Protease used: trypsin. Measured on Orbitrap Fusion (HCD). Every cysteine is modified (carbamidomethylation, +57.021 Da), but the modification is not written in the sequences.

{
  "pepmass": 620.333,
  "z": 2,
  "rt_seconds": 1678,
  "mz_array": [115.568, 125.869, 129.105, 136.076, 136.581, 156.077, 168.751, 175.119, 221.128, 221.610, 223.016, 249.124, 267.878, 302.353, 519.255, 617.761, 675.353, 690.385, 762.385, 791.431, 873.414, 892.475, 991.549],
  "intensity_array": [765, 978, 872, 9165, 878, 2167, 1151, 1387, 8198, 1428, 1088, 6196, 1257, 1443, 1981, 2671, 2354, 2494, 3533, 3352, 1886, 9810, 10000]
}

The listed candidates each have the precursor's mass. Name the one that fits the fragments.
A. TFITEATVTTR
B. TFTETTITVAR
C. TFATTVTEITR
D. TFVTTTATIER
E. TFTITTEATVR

D fits best. The counts of b and y ions that match are 3 for A, 3 for B, 3 for C, 6 for D and 3 for E.

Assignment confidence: very strong
Annotated peaks:
ion	m/z
y1	175.12
y6	690.39
y7	791.43
y8	892.48
y9	991.55
b2	249.12
a2	221.13